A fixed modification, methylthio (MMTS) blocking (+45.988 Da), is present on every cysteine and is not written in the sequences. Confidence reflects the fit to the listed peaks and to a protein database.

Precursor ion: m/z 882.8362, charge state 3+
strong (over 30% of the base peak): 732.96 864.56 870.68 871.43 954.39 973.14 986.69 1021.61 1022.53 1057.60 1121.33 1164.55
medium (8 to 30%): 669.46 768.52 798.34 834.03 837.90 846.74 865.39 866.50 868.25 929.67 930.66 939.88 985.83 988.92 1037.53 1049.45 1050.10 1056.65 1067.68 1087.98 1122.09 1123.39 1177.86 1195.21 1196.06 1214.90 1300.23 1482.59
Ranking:
#1 IVGLATGGVSPALMGTGPIPAVENLLAK, probability 0.60
#2 other, probability 0.40
Peak assignments: 954.39 y9+, 1067.68 y10+, 1164.55 y11+, 939.88 y19++, 1482.59 b17+, 846.74 b19++, 1214.90 b26++, 1049.45 y10-H2O+, 1037.53 y22-H2O++, 1087.98 y23-H2O++, 732.96 b17-H2O++, 837.90 b19-H2O++

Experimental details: Species: Bemisia tabaci. Recorded for this sample: material: whole adult insects; medium: cotton seedlings. Digestion was done with trypsin. The measurements were made on LTQ Orbitrap Velos. Low-resolution MS/MS; allow 0.5 m/z on fragment masses.